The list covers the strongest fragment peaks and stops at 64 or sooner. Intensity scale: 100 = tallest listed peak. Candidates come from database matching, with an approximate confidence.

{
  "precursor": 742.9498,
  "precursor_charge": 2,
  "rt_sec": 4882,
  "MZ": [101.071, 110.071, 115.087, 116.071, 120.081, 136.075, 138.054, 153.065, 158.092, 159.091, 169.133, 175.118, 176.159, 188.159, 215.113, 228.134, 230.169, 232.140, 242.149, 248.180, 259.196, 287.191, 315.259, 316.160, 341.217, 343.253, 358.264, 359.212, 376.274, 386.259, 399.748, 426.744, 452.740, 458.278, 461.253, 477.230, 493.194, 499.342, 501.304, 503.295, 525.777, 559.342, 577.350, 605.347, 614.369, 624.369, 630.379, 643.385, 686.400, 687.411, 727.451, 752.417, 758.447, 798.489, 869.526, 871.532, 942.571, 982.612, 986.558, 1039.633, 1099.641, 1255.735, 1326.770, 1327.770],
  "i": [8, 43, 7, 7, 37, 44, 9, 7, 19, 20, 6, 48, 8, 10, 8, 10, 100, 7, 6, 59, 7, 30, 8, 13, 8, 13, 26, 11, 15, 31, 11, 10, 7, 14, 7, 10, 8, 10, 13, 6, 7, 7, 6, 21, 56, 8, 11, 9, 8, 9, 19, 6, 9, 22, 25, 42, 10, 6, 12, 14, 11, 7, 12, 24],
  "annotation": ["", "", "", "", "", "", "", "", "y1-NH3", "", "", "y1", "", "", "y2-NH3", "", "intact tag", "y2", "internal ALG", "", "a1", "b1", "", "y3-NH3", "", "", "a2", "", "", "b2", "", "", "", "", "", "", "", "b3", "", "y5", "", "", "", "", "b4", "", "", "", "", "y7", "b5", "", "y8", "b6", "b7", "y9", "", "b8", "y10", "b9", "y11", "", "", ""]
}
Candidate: [TMT6plex]-GVIDLAALGITGR 0.99
Mods: a TMT 6/10/11-plex tag on the N-terminus; Formula: C63[13C]4H118N17[15N]O19; Calculated monoisotopic mass: 1483.8925 Da; Precursor mass error: -5.0 ppm; Backbone bonds with an ion: 11 of 12; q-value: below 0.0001; Taxon: Mus musculus; Neutral mass: 1483.885 Da

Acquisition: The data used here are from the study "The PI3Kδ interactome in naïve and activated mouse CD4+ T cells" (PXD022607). Species: Mus musculus. The sample: material: CD4+ T cell blasts; extract: streptavidin affinity purification; mixed: p110δ-AviTag vs control pull-down, unstimulated vs TCR-stimulated. Proteins were subjected to digestion with trypsin. Acquired on Q Exactive Plus with HCD.